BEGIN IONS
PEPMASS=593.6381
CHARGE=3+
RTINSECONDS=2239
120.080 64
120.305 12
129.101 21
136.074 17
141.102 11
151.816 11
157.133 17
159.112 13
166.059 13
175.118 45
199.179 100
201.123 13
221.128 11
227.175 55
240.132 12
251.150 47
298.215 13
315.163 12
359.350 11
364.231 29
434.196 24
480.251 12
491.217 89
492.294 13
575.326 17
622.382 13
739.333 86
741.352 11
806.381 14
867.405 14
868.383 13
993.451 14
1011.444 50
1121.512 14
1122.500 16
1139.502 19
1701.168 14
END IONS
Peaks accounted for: y1 = 175.12; y4 = 434.20; y5 = 491.22; y7 = 739.33; y10 = 1011.44; y11 = 1139.50; y15^2 = 741.35; b2 = 227.18; b3 = 298.22; b7-H2O = 622.38; a2 = 199.18; internal-ASVG = 315.16; immonium F = 120.08
Leading candidate: LLASVGVQGSQFTGSGDR (99%)
Modified residues: none; Elemental formula: C75H123N23O27; Calculated monoisotopic mass: 1777.8959 Da; Precursor mass error: -1.9 ppm; Matched intensity: 61%; Order not fixed by the main ion series: S4-V7, G9-Q11, F12-T13, S15-D17

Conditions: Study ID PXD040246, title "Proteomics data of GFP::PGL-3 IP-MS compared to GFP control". Sample organism: Caenorhabditis elegans. Sample details: material: embryos; treatment: heat stress (26 °C); extract: GFP-Trap immunoprecipitation. The proteins were cleaved with trypsin. Fragment spectra were generated by HCD and measured on Orbitrap Exploris 480.